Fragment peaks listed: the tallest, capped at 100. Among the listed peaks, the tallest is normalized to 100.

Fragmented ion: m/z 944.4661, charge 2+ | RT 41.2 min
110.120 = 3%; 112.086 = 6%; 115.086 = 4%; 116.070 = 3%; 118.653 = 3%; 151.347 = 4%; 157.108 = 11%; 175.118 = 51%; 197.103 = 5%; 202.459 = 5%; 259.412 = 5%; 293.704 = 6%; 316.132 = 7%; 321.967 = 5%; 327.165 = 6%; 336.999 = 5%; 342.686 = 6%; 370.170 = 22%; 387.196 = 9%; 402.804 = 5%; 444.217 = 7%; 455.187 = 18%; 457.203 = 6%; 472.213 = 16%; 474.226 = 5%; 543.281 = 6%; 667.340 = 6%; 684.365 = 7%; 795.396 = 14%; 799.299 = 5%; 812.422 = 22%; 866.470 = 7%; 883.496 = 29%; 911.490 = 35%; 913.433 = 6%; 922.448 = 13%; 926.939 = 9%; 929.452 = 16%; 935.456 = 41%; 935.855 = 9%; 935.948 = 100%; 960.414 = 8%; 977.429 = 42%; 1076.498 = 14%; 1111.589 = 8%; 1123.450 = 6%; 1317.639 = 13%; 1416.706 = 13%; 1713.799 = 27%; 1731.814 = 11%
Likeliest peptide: RGEEVLQVPMSSTSPDR
Confidence: near certain
Next best: nothing close
PTMs: none; Chemical formula: C77H130N24O29S; Calculated mass: 1886.9156 Da; Mass error: +1.1 ppm; Intensity explained: 78%; Bonds covered: 9 of 16; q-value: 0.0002; Protein: Ig-like domain-containing protein (A1BG, A0ABI8APP3); Residues: 249-265; Species: Felis catus; Precursor neutral mass: 1886.918 Da
Peak identities: 112.086 [imm R-NH3], 157.108 [y1-H2O], 175.118 [y1], 197.103 [b2-NH3], 316.132 [internal PMS], 370.170 [y3-NH3], 387.196 [y3], 444.217 [a4], 455.187 [b4-NH3], 457.203 [y4-NH3], 472.213 [b4], 474.226 [y4], 667.340 [b6-NH3], 684.365 [b6], 795.396 [b7-NH3], 812.422 [b7], 883.496 [a8], 911.490 [b8], 935.456 [prec-H2O++], 935.948 [prec-NH3++], 977.429 [y9], 1076.498 [y10], 1317.639 [y12], 1416.706 [y13], 1713.799 [b16], 1731.814 [y16]

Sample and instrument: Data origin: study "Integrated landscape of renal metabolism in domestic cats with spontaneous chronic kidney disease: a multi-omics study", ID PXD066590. In terms of species, the sample is from Felis catus. Digestion was done with trypsin. The peptides were measured on Orbitrap Fusion Lumos.